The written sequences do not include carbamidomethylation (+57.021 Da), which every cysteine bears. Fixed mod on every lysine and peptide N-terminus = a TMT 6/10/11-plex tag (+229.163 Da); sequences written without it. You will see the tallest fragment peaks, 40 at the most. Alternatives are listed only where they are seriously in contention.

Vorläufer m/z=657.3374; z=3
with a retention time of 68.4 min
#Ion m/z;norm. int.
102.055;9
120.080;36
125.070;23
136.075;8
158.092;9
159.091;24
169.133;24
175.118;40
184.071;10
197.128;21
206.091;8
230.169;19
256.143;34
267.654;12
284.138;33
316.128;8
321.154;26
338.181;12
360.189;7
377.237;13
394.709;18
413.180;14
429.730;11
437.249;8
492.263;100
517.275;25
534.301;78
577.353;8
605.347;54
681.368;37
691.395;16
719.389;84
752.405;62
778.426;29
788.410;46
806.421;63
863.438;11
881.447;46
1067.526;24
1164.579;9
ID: FDLNSPWEAFPVYR
Reliability: 99%
Alternative assignments: none
Modifications: only the fixed ones
Calculated monoisotopic mass: 1968.9937 Da
Mass error: -1.7 ppm
Explained intensity: 94%
Cleavages seen: 13 of 13
Order taken from the database: none
Interpreted peaks:
102.055,imm. E
120.080,imm. F
136.075,imm. Y
158.092,y1-NH3
159.091,imm. W
169.133,PV-CO internal
175.118,y1
197.128,PV internal
230.169,whole tag
256.143,PW-CO internal
267.654,y4²⁺
284.138,PW internal
316.128,WE internal
321.154,y2-NH3
338.181,y2
360.189,PVY internal
377.237,b1
413.180,PWE internal
437.249,y3
492.263,b2
517.275,y4-NH3
534.301,y4
577.353,a3
605.347,b3
681.368,y5
691.395,a4
719.389,b4
752.405,y6
778.426,a5
788.410,b5-H2O
806.421,b5
863.438,y7-H2O
881.447,y7
1067.526,y8
1164.579,y9

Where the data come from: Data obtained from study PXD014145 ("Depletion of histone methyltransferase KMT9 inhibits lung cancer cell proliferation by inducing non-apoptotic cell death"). The origin of the sample is Homo sapiens. The study asks what the histone methyltransferase KMT9 does in lung cancer cells. A549 lung adenocarcinoma cells were transfected with control siRNA or siRNA against KMT9alpha (4 replicates each), and proteomes were compared by TMT multiplexing alongside RNA-Seq and functional assays. The sample: strain: A549; material: cells; time: 3 days after transfection; medium: DMEM with 10% fetal calf serum; mixed conditions: siControl and siKMT9alpha knock-down, 4 replicates each. The protease here was trypsin. Mass spectrometer: Q Exactive. Fragmentation method: HCD.